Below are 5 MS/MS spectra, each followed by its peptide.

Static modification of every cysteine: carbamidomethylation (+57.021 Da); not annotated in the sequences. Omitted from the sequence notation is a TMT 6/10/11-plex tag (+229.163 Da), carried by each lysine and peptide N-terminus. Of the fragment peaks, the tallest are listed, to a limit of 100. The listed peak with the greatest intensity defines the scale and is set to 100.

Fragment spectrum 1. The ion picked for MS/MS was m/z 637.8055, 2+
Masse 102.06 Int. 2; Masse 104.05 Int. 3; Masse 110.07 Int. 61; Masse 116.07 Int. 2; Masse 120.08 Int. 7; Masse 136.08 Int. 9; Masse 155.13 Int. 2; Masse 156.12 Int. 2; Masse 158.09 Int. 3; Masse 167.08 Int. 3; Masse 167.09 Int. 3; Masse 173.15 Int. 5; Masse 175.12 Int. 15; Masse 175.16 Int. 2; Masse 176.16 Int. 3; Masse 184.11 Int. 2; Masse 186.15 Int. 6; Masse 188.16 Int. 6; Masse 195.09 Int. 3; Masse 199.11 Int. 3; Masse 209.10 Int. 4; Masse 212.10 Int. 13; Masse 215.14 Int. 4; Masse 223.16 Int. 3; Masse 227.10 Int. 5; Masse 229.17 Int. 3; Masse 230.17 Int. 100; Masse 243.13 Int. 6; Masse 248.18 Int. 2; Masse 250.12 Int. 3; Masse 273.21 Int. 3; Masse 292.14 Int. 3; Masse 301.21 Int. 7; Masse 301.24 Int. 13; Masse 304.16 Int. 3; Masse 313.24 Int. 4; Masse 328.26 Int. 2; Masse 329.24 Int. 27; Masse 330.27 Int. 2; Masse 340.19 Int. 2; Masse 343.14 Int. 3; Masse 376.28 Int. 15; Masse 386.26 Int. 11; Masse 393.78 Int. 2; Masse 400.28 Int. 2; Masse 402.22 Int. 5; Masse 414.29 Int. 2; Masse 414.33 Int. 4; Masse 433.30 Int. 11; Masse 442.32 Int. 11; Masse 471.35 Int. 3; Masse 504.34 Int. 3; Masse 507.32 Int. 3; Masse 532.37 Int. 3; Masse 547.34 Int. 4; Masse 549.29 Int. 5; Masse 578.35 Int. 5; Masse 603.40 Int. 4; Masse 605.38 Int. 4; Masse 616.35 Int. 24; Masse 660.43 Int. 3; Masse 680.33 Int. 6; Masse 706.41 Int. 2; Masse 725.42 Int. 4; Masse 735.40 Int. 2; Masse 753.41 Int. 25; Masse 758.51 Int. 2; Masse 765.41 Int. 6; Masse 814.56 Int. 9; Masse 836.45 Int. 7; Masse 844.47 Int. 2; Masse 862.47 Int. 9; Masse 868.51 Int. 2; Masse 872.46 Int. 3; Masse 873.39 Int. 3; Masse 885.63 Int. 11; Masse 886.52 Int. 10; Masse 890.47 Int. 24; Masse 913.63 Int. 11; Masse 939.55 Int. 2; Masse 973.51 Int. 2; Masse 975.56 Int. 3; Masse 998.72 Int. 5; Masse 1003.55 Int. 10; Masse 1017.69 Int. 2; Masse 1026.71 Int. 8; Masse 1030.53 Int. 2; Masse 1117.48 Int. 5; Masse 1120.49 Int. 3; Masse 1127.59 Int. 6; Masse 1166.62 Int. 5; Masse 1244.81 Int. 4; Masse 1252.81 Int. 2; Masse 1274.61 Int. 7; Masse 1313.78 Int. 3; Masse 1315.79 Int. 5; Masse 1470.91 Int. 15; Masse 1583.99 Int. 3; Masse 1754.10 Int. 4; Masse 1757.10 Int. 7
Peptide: GDFMFSADR (prob. 90%)
Ions assigned: Imm-M 104.05 | Imm-F 120.08 | y1-NH3+ 158.09 | y1+ 175.12 | whole tag 230.17 | b2+ 402.22 | b3+ 549.29 | b4+ 680.33 | y7+ 873.39 | precursor+ 1274.61

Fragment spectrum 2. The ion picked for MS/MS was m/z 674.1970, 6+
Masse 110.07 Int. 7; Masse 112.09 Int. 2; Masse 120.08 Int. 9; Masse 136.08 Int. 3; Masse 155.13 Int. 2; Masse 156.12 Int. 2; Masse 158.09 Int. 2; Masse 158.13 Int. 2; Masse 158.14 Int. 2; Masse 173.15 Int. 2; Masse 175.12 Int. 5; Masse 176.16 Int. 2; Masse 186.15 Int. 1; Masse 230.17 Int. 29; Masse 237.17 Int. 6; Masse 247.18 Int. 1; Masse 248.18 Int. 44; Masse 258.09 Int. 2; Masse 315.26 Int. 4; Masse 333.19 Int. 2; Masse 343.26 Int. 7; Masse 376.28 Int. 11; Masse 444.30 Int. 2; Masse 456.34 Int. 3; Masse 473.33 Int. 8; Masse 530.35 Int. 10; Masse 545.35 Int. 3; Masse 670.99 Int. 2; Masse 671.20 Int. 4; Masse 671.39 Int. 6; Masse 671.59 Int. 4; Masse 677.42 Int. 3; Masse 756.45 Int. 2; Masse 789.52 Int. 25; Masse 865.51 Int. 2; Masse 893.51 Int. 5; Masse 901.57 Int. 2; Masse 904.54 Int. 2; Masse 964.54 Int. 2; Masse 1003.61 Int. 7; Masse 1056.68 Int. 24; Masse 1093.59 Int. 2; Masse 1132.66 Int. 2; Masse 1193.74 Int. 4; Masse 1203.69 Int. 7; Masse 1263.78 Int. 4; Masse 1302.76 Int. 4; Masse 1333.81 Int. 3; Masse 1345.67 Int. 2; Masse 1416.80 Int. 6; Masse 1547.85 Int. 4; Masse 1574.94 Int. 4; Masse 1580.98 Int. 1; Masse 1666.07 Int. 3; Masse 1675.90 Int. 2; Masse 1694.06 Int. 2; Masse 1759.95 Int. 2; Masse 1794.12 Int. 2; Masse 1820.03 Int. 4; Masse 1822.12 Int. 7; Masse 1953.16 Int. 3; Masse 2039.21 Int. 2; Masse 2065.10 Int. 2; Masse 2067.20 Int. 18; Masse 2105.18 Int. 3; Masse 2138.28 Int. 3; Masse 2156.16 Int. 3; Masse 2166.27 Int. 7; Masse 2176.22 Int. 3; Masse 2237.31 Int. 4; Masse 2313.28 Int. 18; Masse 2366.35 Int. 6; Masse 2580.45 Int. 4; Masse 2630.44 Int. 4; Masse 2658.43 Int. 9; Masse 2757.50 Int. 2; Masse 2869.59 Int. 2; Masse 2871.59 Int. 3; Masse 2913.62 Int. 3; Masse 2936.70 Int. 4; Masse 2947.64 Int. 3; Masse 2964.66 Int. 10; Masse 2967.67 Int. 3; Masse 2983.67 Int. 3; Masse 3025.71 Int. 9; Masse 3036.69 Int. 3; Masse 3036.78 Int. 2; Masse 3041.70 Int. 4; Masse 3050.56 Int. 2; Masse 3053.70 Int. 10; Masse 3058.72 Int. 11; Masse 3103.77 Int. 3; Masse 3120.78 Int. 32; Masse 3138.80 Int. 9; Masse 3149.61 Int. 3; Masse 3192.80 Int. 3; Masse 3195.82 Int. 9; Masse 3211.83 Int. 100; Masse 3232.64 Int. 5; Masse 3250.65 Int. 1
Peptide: TLTPGGHAEHDGKPFCHKPCYATLFGPK (prob. 99%)
Ions assigned: Imm-H 110.07 | Imm-F 120.08 | Imm-Y 136.08 | whole tag 230.17 | y2++ 237.17 | y1+ 376.28 | b2+ 444.30 | y2+ 473.33 | y3+ 530.35 | b3+ 545.35 | precursor-H2O^6 671.20 | y4+ 677.42 | b6+ 756.45 | a7+ 865.51 | b7+ 893.51 | b8+ 964.54 | b9+ 1093.59 | b11+ 1345.67 | b13+ 1759.95 | a18+ 2630.44 | b18+ 2658.43 | b22+ 3149.61 | b23-H2O+ 3232.64 | b23+ 3250.65

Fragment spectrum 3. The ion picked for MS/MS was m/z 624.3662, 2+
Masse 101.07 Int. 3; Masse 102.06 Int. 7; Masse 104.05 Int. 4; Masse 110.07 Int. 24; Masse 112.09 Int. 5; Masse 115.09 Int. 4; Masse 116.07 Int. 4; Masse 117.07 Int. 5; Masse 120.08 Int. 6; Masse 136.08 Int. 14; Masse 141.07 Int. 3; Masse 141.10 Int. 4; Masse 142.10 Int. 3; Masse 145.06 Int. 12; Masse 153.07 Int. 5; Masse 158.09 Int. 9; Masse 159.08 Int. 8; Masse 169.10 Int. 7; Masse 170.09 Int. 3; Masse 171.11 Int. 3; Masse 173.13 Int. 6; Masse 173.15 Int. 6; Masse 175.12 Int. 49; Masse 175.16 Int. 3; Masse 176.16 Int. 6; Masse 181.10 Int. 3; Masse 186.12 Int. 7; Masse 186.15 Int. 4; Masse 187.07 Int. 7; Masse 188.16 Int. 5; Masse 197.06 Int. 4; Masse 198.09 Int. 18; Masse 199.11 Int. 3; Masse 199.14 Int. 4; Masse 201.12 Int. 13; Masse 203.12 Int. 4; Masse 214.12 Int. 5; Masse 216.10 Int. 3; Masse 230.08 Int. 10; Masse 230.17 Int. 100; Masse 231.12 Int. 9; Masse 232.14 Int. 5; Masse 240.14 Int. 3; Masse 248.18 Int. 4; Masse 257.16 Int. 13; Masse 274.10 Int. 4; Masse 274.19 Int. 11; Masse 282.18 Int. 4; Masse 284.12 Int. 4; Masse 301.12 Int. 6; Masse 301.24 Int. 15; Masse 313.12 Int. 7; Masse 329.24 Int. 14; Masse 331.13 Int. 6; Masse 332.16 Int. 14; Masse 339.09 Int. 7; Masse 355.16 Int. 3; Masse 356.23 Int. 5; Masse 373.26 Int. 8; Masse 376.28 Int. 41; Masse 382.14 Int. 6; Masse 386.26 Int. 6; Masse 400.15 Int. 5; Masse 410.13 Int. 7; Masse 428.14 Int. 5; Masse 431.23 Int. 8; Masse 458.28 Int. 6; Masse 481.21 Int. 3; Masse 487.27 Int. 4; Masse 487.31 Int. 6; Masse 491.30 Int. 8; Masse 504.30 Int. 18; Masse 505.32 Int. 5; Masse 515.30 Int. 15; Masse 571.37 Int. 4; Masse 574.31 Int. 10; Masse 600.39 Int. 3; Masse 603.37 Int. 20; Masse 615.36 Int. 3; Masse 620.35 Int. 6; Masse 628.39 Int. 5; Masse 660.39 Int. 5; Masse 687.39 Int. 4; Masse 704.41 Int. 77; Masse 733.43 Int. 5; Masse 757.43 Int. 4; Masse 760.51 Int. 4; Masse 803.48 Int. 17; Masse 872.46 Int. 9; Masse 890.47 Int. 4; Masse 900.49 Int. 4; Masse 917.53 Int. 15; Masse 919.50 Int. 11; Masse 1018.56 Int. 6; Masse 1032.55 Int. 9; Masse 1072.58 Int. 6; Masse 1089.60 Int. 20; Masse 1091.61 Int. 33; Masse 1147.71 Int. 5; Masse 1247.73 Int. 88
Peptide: VGEIEDK (prob. 90%)
Ions assigned: Imm-E 102.06 | whole tag 230.17 | a1+ 301.24 | b1+ 329.24 | y1+ 376.28 | b2+ 386.26 | a3+ 487.31 | y2+ 491.30 | b3+ 515.30 | a4+ 600.39 | precursor-H2O++ 615.36 | y3+ 620.35 | b4+ 628.39 | y4+ 733.43 | b5+ 757.43 | b6+ 872.46 | y6+ 919.50 | precursor+ 1247.73

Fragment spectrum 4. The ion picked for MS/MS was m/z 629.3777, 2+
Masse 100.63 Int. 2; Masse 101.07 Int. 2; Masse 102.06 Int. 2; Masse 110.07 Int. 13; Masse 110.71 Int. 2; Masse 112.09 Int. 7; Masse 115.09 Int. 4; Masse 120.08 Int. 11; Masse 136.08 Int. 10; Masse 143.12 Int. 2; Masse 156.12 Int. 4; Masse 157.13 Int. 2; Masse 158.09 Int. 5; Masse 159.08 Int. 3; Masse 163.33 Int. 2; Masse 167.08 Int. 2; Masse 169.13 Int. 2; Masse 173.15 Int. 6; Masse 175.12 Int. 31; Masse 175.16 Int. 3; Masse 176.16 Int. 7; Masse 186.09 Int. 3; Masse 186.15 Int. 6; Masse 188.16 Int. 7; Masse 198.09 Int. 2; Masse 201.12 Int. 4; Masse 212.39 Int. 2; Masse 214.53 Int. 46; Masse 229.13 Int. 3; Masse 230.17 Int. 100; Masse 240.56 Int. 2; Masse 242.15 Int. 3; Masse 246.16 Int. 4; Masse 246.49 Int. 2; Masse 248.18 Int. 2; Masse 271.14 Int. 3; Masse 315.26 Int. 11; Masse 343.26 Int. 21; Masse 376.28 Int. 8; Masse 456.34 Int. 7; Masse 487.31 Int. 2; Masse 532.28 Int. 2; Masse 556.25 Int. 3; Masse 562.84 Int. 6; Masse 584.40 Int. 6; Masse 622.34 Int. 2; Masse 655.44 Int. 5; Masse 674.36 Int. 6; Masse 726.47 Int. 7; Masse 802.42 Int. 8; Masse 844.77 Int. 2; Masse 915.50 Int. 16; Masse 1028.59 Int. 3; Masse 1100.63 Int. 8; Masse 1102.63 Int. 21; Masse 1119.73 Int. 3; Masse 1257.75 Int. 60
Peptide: LLQAAAGASAR (prob. 99%)
Ions assigned: Imm-Q 101.07 | Imm-R-NH3 112.09 | y1-NH3+ 158.09 | y1+ 175.12 | y2-NH3+ 229.13 | whole tag 230.17 | y2+ 246.16 | internal-QAA 271.14 | a1+ 315.26 | b1+ 343.26 | b2+ 456.34 | y6+ 532.28 | b3+ 584.40 | b4+ 655.44 | y8+ 674.36 | b5+ 726.47 | y9+ 802.42 | y10+ 915.50 | precursor+ 1257.75

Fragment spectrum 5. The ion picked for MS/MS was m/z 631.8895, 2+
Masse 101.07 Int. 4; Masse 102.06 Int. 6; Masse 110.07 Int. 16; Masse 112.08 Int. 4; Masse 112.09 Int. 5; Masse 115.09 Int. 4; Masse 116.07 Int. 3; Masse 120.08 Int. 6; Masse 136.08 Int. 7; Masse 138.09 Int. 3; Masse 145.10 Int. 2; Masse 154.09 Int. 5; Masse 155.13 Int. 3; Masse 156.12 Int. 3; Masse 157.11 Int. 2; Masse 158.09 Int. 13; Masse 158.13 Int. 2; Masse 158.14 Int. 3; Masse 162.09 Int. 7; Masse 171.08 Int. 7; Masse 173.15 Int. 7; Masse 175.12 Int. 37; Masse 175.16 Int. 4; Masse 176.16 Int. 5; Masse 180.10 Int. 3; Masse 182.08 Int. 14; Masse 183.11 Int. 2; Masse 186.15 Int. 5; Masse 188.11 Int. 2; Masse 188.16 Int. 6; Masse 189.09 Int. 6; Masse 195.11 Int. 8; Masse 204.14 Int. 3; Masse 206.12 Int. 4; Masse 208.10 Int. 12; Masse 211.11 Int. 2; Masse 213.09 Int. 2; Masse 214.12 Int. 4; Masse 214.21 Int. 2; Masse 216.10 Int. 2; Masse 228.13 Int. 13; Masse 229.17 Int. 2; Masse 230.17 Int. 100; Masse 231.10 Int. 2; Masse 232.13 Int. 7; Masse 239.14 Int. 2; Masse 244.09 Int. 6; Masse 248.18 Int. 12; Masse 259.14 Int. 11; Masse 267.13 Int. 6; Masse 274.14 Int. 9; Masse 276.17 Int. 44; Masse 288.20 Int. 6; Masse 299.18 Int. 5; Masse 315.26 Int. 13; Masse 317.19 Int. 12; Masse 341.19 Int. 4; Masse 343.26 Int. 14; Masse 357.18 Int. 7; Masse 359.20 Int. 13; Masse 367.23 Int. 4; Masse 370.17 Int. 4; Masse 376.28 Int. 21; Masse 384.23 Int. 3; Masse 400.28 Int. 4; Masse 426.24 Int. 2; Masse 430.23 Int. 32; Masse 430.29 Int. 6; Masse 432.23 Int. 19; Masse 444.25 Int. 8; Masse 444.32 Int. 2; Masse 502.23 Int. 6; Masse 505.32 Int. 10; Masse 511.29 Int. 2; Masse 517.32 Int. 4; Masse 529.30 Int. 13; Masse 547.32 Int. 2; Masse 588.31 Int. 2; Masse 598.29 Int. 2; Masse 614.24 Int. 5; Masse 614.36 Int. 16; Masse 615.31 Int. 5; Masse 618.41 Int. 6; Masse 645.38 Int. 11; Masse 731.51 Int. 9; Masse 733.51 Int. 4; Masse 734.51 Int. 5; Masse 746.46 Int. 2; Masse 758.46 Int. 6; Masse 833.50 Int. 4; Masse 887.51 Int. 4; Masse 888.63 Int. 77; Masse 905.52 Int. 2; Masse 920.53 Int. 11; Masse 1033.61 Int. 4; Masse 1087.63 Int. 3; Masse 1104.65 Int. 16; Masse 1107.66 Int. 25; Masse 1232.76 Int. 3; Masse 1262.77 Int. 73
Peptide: LSSQIEK (prob. 90%)
Ions assigned: Imm-Q 101.07 | Imm-E 102.06 | whole tag 230.17 | a1+ 315.26 | b1+ 343.26 | y1+ 376.28 | b2+ 430.29 | y2+ 505.32 | b3+ 517.32 | y3+ 618.41 | b4+ 645.38 | y4+ 746.46 | b5+ 758.46 | y5+ 833.50 | b6+ 887.51 | y6+ 920.53 | precursor+ 1262.77

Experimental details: The material is from Homo sapiens. Protease used: trypsin. Data acquired on Q Exactive HF-X. Note that fragments of known charge are reported as if singly charged.